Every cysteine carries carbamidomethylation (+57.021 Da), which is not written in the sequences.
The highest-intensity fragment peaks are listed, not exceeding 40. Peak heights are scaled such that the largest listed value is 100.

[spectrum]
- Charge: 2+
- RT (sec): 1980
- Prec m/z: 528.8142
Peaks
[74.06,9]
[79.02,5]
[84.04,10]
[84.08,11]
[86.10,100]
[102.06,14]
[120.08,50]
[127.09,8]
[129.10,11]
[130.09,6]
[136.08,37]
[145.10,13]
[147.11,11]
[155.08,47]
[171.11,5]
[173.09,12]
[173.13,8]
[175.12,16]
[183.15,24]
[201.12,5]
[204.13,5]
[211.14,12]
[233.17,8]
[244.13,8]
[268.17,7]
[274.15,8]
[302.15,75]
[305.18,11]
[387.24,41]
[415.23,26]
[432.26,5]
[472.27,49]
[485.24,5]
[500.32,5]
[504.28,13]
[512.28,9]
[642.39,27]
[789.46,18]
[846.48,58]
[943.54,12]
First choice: LPGFLPSGLR
Match probability: 99%
Modified residues: none | Monoisotopic mass: 1055.6128 Da | Error: +1.0 ppm | Intensity explained: 73% | Bonds covered: 6 of 9 | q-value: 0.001 | Source protein: YheB (TEPIRE1_0728, F4LW79) | Protein positions: 103-112 | Species: Tepidanaerobacter acetatoxydans | Observed mass: 1055.614 Da | Residues the ladder does not order: L5-P6, S7-L9
What each peak is: Imm-L/I 86.10, Imm-F 120.08, int. PG-28 127.09, int. PG 155.08, int. GL 171.11, y1 175.12, a2 183.15, b2 211.14, b3 268.17, int. PGF 302.15, a4 387.24, b4 415.23, y4 432.26, y9^2 472.27, y5-17 512.28, y6 642.39, y7 789.46, y8 846.48, y9 943.54

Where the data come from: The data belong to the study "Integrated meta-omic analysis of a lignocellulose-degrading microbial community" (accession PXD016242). Peptides were produced with trypsin as the protease. Fragmentation was carried out by HCD, with Q Exactive as the instrument.